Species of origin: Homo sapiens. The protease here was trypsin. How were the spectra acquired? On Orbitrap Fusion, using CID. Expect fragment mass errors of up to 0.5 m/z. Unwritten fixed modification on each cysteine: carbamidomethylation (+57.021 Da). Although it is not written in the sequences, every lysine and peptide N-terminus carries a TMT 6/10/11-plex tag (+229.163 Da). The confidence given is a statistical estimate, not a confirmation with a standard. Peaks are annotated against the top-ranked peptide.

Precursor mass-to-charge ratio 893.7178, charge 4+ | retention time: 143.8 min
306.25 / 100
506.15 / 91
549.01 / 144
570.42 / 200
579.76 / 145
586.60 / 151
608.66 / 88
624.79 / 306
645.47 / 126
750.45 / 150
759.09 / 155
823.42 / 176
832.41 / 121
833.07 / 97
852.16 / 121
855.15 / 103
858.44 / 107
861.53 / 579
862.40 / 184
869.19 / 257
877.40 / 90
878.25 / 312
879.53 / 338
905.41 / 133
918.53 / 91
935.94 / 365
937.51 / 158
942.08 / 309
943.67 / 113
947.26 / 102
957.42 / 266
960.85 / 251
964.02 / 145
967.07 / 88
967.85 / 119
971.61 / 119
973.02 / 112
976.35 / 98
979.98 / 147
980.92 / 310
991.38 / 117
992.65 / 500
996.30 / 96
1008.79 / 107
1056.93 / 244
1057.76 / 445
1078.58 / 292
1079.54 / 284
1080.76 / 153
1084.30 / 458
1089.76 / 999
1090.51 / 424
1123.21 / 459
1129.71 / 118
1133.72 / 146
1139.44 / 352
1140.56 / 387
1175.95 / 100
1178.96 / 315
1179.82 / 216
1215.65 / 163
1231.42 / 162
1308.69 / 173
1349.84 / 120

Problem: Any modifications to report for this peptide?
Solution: No modifications to list.

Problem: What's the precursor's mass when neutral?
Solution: Multiplying (m/z − 1.00728) by 4 gives a neutral mass of 3570.842 Da.

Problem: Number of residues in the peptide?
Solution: 27 residues long.

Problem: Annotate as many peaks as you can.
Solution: y2+ +MR = 306.25, y6+ = 750.45, y7+ +Q = 878.25, y8+ +I = 991.38, y9+ +S = 1078.58, y10+ +H = 1215.65, b12++ = 879.53, b13++ +L = 935.94, b14++ +L = 992.65, b17++ +EMI = 1178.96, b18+++ +H = 832.41, b19+++ +S = 861.53, b23+++ = 1008.79, b25+++ +QD = 1089.76, b9-H2O+ = 1140.56

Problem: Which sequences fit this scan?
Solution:
- EAATAVEQEKEILLEMIHSIQNSQDMR - confident, 99%